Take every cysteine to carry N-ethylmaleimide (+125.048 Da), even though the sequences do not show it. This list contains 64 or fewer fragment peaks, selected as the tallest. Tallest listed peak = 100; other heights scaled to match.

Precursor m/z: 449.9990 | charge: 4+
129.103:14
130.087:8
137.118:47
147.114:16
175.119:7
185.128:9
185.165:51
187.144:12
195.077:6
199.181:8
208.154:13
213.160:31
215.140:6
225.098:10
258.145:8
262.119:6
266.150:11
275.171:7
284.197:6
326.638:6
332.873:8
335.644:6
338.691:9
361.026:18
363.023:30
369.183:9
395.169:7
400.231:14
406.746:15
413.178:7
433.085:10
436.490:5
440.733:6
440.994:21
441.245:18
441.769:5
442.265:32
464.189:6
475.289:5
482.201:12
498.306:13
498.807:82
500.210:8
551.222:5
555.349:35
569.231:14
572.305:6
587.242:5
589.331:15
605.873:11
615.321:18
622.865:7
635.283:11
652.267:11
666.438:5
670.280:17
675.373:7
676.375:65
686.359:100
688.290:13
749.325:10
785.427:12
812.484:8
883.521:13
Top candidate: HSSTSSTIIAK[+8.0142]PEK[+8.0142]ER[+10.0083]
Conf.: secure, 99%
Theoretical neutral mass: 1795.9638 Da
Bonds covered: 10 of 15
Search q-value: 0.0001
Source protein: 5' nucleotidase B, isoform E (Nt5b, Q9VWV4)
Position in protein: 23-38
Organism: Drosophila melanogaster
Neutral mass: 1795.967 Da
Order not shown by the fragments: H1-S2, S3-T4, P12-E15
Marked peaks: y(8) 2+ 498.807; y(5) 676.375; y(9) 2+ 555.349; y(7) 2+ 442.265; b(7)-H2O 670.280; y(6) 2+ 406.746; b(6)-H2O 569.231; b(7) 688.290; y(7) 883.521; b(5)-H2O 482.201; y(10) 2+ 605.873; b(2) 225.098; y(1) 185.128; y(5) 2+ 338.691; y(6) 812.484; y(8) 3+ 332.873; b(5) 500.210; b(4)-H2O 395.169; b(4) 413.178; b(7)-H2O 2+ 335.644; b(6) 587.242

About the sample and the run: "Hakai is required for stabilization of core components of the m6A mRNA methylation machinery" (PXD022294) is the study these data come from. Organism of origin: Drosophila melanogaster. Recorded for this sample: strain: S2R+; material: cells; silac mix: Hakai knockdown (heavy) vs lacZ control knockdown (light), forward. Digestion of the proteins employed trypsin. The instrument was Q Exactive Plus, and the fragmentation method was HCD.